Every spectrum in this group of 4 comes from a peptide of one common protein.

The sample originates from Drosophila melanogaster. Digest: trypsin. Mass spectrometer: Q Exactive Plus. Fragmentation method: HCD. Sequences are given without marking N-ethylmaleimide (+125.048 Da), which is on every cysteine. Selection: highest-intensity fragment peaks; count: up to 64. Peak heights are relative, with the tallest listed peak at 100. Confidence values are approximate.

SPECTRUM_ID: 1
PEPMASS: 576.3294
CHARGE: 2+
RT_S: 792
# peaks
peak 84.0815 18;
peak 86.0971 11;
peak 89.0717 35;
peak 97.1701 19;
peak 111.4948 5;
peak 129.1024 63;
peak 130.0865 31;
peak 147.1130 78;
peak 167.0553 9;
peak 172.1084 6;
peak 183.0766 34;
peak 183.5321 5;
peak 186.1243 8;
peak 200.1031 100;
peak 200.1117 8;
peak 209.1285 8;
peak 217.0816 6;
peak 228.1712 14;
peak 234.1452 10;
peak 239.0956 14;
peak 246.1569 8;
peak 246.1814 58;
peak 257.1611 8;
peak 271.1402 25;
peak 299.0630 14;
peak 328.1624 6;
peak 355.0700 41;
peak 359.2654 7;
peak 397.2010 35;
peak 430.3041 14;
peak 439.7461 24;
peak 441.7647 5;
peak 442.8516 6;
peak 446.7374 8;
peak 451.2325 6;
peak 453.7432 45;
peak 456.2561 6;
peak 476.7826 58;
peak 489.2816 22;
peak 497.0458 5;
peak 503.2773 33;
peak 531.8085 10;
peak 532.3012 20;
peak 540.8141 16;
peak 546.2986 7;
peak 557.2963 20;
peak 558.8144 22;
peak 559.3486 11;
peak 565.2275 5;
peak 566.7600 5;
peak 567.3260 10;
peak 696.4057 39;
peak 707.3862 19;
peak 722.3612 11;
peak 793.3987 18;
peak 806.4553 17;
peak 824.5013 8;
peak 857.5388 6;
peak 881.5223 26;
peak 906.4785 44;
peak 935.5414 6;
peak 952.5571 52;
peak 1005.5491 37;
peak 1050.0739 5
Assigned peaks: 147.1130 is y1 +K, 246.1814 is y2 +V, 359.2654 is y3 +I, 430.3041 is y4 +A, 559.3486 is y5 +E, 696.4057 is y6 +H, 824.5013 is y7 +K, 881.5223 is y8 +G, 952.5571 is y9 +A, 476.7826 is y9^2, 540.8141 is y10^2 +Q, 200.1031 is b2 +AQ, 271.1402 is b3 +A, 328.1624 is b4 +G, 456.2561 is b5 +K, 722.3612 is b7 +HE, 793.3987 is b8 +A, 397.2010 is b8^2, 906.4785 is b9 +I, 453.7432 is b9^2, 1005.5491 is b10 +V, 503.2773 is b10^2, 129.1024 is y1-H2O, 130.0865 is y1-NH3, 228.1712 is y2-H2O, 531.8085 is y10-H2O^2, 532.3012 is y10-NH3^2, 183.0766 is b2-NH3, 172.1084 is a2, 567.3260 is precursor-H2O^2, 186.1243 is GK internal, 257.1611 is AGK internal, 451.2325 is HEAI internal, 84.0815 is imm(K-NH3), 86.0971 is imm(L/I)
Peptide matches:
1) AQAGKHEAIVK - 99%

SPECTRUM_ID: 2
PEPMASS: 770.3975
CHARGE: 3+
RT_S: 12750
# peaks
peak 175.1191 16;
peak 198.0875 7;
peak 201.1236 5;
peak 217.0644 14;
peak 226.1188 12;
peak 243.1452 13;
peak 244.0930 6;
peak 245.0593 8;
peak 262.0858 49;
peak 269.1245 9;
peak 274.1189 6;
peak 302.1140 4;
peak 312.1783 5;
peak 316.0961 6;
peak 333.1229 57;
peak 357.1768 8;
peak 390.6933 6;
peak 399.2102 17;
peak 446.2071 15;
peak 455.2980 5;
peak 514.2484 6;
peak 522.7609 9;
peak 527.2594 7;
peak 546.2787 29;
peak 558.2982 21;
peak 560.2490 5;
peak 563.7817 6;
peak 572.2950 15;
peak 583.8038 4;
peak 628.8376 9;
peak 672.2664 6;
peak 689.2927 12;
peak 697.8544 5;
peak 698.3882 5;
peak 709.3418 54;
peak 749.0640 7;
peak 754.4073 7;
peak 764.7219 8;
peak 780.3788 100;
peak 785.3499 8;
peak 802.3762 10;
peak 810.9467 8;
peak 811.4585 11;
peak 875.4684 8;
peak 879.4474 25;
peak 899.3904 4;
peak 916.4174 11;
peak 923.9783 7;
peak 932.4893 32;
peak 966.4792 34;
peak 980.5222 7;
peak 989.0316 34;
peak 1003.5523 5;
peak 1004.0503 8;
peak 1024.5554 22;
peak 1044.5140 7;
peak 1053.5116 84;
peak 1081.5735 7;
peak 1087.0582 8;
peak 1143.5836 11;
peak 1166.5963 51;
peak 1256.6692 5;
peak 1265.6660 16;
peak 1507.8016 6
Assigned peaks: 175.1191 is y1 +R, 312.1783 is y2 +H, 399.2102 is y3 +S, 546.2787 is y4 +F, 709.3418 is y5 +Y, 780.3788 is y6 +A, 390.6933 is y6^2, 879.4474 is y7 +V, 966.4792 is y8 +S, 1053.5116 is y9 +S, 527.2594 is y9^2, 1166.5963 is y10 +L, 583.8038 is y10^2, 1265.6660 is y11 +V, 1507.8016 is y13 +NK, 754.4073 is y13^2, 810.9467 is y14^2 +I, 875.4684 is y15^2 +E, 932.4893 is y16^2 +N, 989.0316 is y17^2 +L, 1024.5554 is y18^2 +A, 1081.5735 is y19^2 +N, 262.0858 is b2 +M(ox)N, 333.1229 is b3 +A, 446.2071 is b4 +L, 560.2490 is b5 +N, 689.2927 is b6 +E, 802.3762 is b7 +I, 916.4174 is b8 +N, 1044.5140 is b9 +K, 522.7609 is b9^2, 1143.5836 is b10 +V, 572.2950 is b10^2, 1256.6692 is b11 +L, 628.8376 is b11^2, 923.9783 is y16-NH3^2, 980.5222 is y17-NH3^2, 198.0875 is b2-CH4SO, 245.0593 is b2-NH3, 269.1245 is b3-CH4SO, 316.0961 is b3-NH3, 672.2664 is b6-NH3, 785.3499 is b7-NH3, 899.3904 is b8-NH3, 514.2484 is b9-NH3^2, 563.7817 is b10-NH3^2, 749.0640 is precursor-CH4SO^3, 764.7219 is precursor-NH3^3, 201.1236 is LS internal, 243.1452 is NK internal, 244.0930 is NE internal, 357.1768 is LNE internal, 455.2980 is INKV internal
Peptide matches:
1) M(ox)NALNEINKVLSSVAYFSHR - 99%

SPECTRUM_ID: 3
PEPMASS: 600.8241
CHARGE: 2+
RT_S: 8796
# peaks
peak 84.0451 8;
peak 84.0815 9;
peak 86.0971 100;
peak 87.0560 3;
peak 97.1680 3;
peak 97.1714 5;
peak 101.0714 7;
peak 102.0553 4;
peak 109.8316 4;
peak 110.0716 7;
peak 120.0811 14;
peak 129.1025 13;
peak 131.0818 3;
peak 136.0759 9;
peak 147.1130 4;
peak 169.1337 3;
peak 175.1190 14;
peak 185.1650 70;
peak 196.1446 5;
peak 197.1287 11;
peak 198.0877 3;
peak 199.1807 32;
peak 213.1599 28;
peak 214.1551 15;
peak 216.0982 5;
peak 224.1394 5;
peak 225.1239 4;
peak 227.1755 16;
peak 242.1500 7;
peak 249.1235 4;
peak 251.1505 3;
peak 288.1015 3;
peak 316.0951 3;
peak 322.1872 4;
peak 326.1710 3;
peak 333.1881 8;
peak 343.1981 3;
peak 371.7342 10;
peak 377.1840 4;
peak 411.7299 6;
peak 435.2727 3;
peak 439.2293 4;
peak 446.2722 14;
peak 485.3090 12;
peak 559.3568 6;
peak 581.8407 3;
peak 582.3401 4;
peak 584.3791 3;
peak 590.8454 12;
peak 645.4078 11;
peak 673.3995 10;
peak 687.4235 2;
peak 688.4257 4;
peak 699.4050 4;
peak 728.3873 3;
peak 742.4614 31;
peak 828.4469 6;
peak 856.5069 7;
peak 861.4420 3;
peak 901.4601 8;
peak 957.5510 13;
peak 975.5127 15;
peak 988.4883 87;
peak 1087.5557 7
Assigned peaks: 175.1190 is y1 +R, 333.1881 is y3 +SA, 446.2722 is y4 +L, 559.3568 is y5 +L, 673.3995 is y6 +N, 901.4601 is y7 +C, 988.4883 is y8 +S, 1087.5557 is y9 +V, 213.1599 is b2 +LV, 185.1650 is a2, 199.1807 is LL-CO internal, 227.1755 is LL internal, 288.1015 is SC-CO internal, 316.0951 is SC internal, 86.0971 is imm(L/I), 87.0560 is imm(N)
Peptide matches:
1) LVSCNLLSAR - 99%

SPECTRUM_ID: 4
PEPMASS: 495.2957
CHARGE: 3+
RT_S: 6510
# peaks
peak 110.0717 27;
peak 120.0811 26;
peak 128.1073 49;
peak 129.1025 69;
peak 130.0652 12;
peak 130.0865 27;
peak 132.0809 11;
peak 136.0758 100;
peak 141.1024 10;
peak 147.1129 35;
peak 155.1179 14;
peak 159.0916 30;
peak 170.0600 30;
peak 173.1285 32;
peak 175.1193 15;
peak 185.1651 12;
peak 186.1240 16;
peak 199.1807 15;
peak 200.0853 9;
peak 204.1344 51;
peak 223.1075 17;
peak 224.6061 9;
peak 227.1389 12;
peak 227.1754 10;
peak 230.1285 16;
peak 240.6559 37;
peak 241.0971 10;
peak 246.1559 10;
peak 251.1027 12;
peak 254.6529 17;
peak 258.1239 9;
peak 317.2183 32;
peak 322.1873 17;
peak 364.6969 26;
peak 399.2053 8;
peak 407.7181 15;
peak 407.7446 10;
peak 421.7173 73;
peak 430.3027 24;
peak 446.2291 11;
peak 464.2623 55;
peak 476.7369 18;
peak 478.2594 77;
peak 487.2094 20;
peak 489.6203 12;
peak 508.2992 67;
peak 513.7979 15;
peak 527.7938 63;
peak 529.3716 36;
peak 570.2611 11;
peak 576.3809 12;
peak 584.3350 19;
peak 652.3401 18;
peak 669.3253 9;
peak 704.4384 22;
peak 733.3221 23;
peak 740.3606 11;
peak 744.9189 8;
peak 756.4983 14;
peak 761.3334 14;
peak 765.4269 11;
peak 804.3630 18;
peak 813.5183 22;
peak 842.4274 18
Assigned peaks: 147.1129 is y1 +K, 204.1344 is y2 +G, 317.2183 is y3 +L, 430.3027 is y4 +I, 529.3716 is y5 +V, 756.4983 is y7 +NI, 813.5183 is y8 +G, 186.1240 is b3^2 +LRT, 508.2992 is b4 +H, 254.6529 is b4^2, 364.6969 is b6^2 +YG, 842.4274 is b7 +N, 421.7173 is b7^2, 478.2594 is b8^2 +I, 527.7938 is b9^2 +V, 584.3350 is b10^2 +I, 129.1025 is y1-H2O, 130.0865 is y1-NH3, 489.6203 is precursor-NH3^3, 199.1807 is IL-CO internal, 227.1754 is IL internal, 110.0717 is imm(H), 136.0758 is imm(Y)
Peptide matches:
1) LRTHYGNIVILGK - 99%

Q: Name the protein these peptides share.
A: Probable ubiquitin carboxyl-terminal hydrolase FAF (faf, P55824).